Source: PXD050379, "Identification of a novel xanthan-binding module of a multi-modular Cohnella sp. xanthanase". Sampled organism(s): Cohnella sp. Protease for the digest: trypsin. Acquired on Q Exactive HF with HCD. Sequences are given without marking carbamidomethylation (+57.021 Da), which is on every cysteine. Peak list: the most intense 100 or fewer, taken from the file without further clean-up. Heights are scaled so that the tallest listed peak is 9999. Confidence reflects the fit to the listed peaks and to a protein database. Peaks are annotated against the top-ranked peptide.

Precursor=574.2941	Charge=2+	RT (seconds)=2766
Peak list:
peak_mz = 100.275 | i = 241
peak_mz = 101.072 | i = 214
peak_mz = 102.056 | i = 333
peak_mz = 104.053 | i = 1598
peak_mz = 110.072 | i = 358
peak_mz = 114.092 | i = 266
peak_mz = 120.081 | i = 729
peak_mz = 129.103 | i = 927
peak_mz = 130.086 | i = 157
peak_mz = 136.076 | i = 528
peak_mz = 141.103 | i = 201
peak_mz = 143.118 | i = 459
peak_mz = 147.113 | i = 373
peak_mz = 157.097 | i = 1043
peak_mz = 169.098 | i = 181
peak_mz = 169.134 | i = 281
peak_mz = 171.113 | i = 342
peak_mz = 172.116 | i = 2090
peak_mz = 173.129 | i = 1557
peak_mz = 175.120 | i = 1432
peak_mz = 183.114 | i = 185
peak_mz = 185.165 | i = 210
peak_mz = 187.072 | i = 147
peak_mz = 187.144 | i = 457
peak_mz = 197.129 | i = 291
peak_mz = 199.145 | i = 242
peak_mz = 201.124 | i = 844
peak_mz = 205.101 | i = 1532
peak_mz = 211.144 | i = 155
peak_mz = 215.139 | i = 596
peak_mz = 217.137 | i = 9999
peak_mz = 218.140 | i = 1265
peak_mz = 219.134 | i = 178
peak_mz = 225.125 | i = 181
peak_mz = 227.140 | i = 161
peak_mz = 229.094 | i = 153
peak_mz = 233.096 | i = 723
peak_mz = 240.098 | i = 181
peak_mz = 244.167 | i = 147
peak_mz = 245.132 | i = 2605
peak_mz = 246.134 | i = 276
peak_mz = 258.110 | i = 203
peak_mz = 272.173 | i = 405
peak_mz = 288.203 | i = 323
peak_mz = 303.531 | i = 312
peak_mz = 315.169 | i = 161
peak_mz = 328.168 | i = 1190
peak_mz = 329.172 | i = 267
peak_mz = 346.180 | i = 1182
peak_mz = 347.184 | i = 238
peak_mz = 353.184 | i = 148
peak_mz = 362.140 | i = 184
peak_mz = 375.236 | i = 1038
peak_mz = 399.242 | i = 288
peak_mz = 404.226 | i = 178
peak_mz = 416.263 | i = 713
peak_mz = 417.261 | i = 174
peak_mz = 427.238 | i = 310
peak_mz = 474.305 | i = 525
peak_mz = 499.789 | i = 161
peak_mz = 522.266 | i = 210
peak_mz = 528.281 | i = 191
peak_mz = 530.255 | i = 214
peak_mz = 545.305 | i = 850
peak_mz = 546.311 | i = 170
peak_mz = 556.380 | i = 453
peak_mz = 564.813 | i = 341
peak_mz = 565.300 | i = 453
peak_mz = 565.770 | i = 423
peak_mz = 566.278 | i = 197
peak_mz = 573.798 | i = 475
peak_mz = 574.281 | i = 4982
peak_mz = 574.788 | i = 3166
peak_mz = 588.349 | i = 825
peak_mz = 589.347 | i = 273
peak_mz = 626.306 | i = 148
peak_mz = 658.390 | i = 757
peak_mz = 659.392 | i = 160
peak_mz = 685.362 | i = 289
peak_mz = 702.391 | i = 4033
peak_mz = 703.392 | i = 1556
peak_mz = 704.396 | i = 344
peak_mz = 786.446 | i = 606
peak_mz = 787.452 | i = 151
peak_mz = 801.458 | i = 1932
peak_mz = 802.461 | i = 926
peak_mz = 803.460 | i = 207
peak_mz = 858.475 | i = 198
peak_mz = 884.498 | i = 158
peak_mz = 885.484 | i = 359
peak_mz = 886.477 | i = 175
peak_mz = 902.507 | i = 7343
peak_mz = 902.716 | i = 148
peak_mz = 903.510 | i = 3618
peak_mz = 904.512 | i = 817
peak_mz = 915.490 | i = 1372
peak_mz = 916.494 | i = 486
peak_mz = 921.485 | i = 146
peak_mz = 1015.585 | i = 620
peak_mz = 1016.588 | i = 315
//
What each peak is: 175.120: y1 +R | 288.203: y2 +L | 416.263: y4 +GA | 545.305: y5 +E | 658.390: y6 +L | 786.446: y7 +Q | 915.490: y8 +E | 233.096: b2 +TM | 362.140: b3 +E | 528.281: y5-NH3 | 205.101: a2 | 101.072: imm. Q | 102.056: imm. E | 104.053: imm. M | 546.311: y5 13C | 659.392: y6 13C | 787.452: y7 13C | 916.494: y8 13C
Call: TMEQLEGALR [firm]
Modifications: none; Cleavages seen: 7 of 9; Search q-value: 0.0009; Measured neutral mass: 1146.574 Da; Residues whose order the peaks leave open: T1-M2, G7-A8